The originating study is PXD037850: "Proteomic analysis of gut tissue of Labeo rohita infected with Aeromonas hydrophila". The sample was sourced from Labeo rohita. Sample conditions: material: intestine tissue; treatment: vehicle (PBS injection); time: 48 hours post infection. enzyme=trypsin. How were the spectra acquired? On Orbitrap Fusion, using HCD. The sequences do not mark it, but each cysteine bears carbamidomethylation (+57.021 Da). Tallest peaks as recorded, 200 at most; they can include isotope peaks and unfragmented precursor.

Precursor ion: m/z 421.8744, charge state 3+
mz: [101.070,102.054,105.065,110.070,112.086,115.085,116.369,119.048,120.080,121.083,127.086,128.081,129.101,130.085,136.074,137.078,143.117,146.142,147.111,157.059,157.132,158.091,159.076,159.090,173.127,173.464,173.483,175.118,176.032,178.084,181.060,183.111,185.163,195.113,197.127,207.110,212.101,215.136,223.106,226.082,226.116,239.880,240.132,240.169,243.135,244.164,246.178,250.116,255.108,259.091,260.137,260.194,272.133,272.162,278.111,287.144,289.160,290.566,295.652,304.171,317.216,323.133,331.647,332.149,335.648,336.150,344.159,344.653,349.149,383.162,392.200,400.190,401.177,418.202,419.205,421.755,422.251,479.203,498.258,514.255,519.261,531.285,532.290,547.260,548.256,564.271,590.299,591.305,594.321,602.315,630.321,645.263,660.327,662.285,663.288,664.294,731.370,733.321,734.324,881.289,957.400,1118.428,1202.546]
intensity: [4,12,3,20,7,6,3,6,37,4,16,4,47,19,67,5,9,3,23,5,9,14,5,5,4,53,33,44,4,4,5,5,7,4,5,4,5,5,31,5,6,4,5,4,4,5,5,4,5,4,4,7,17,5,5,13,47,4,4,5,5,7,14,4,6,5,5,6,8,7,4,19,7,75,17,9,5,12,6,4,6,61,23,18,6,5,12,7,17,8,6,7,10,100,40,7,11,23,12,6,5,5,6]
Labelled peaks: 175.118 y1 +R; 289.160 y2 +N; 418.202 y3 +E; 531.285 y4 +L; 602.315 y5 +A; 304.171 b2 +FR; 547.260 b4 +EN; 662.285 b5 +D; 331.647 b5^2; 733.321 b6 +A; 158.091 y1-17; 272.133 y2-17; 400.190 y3-18; 401.177 y3-17; 514.255 y4-17; 645.263 b5-17; 323.133 b5-17^2; 519.261 a4; 215.136 internal LE-28; 243.135 internal LE; 102.054 immonium E; 112.086 immonium R-17; 120.080 immonium F; 121.083 immonium F M+1; 332.149 b5^2 M+1; 419.205 y3 M+1; 532.290 y4 M+1; 663.288 b5 M+1; 664.294 b5 M+2; 734.324 b6 M+1
Shortlist:
  FRENDALENR | very strong
Calculated monoisotopic mass: 1262.6004 Da
Matched intensity: 49%
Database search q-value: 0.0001